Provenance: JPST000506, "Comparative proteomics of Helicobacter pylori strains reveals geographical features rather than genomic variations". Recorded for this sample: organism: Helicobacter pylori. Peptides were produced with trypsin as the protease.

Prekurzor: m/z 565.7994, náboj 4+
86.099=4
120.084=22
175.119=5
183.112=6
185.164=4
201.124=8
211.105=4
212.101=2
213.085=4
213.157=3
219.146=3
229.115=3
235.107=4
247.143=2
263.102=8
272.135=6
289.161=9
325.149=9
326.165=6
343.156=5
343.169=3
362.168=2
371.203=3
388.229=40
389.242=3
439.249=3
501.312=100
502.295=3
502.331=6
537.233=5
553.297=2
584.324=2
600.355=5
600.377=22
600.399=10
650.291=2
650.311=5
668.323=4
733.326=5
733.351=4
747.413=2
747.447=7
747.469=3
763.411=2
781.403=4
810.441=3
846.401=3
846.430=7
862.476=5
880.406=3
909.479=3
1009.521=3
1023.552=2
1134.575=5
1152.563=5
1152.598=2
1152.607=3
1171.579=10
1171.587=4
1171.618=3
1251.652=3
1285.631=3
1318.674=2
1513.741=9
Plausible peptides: {"EVNPDIIKNEVFDFVIVNR": 0.99}
PTMs: none
Calculated mass: 2259.1899 Da
Mass error: -9.5 ppm
Observed mass: 2259.168 Da
Residues the ladder does not order: E1-V2, P4-I6, K8-N9
Labelled peaks: 86.099 (L/I immonium), 175.119 (y1+), 185.164 (internal-VI-CO), 201.124 (a2+), 211.105 (b2-H2O+), 212.101 (internal-NP), 213.085 (internal-PD), 213.157 (internal-VI), 219.146 (internal-VF-CO), 229.115 (b2+), 235.107 (internal-FD-CO), 247.143 (internal-VF), 263.102 (internal-FD), 272.135 (y2-NH3+), 289.161 (y2+), 325.149 (b3-H2O+), 343.156 (b3+), 362.168 (internal-VFD), 371.203 (y3-NH3+), 388.229 (y3+), 501.312 (y4+), 537.233 (b5-H2O+), 600.377 (y5+), 650.311 (b6-H2O+), 668.323 (b6+), 747.447 (y6+), 781.403 (b7+), 862.476 (y7+), 1023.552 (b9+), 1134.575 (b10-H2O+), 1152.598 (b10+), 1251.652 (b11+), 1513.741 (b13+)